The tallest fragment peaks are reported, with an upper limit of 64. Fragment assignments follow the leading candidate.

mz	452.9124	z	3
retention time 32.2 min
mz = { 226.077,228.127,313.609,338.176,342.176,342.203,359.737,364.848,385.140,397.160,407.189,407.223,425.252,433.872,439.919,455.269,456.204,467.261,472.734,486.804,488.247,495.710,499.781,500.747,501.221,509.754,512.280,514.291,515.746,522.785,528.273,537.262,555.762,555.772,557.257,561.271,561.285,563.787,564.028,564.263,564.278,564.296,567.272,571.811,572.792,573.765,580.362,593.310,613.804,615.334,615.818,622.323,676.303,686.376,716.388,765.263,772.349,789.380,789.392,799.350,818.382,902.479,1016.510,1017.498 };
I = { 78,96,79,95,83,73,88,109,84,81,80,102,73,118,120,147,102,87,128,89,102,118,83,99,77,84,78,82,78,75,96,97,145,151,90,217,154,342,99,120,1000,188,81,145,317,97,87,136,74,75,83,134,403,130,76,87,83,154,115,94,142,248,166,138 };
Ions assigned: 561.285 -> y4, 676.303 -> y5, 789.392 -> y6, 902.479 -> y7, 1016.510 -> y8, 572.792 -> y9²⁺, 622.323 -> y10²⁺, 455.269 -> b4, 467.261 -> b8²⁺, 407.189 -> y3-NH3, 772.349 -> y6-NH3, 563.787 -> y9-H2O²⁺, 564.278 -> y9-NH3²⁺, 613.804 -> y10-NH3²⁺, 342.176 -> internal VQN, 342.203 -> internal LID
Shortlist:
1) LVQNLIDHNYK, confident, 99%
PTMs: none
Calculated mass: 1355.7197 Da
Share of listed intensity explained: 41%
Bond coverage: 8 of 10
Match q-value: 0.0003
Species: Candidatus Lokiarchaeum
Neutral mass: 1355.715 Da

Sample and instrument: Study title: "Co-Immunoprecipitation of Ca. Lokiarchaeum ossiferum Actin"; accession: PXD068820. Organism of origin: Candidatus Lokiarchaeum ossiferum. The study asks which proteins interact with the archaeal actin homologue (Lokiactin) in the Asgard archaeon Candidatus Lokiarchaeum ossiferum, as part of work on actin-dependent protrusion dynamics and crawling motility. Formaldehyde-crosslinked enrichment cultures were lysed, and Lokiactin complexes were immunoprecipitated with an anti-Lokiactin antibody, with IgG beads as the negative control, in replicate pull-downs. The sample: material: formaldehyde-crosslinked cell lysate; treatment: anti-Lokiactin antibody pull-down; extract: immunoprecipitation, on-bead digest. Digestion protease: trypsin. Instrument of acquisition: timsTOF HT.